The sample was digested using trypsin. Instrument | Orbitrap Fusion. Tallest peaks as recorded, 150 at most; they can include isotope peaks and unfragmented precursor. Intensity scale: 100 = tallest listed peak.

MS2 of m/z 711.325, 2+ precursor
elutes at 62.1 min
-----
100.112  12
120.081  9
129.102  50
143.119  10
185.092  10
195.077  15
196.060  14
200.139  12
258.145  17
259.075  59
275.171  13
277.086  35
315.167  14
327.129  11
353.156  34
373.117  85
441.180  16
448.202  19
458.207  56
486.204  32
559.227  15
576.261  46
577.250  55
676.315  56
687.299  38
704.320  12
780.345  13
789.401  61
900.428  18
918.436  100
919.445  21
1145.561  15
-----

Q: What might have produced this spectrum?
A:
1. EM[Oxidation]NIEIVEDEGK [near certain]

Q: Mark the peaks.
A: y8 (918.44); b3-H2O (373.12); y7 (789.40); b2-H2O (259.08); y6 (676.32); y5 (577.25); y1-H2O (129.10); b2 (277.09); b4-H2O (486.20); y8 iso1 (919.45); y4 (448.20); y8-H2O (900.43); y10 (1145.56); y5-H2O (559.23); y3-H2O (315.17); b3-CH4SO (327.13)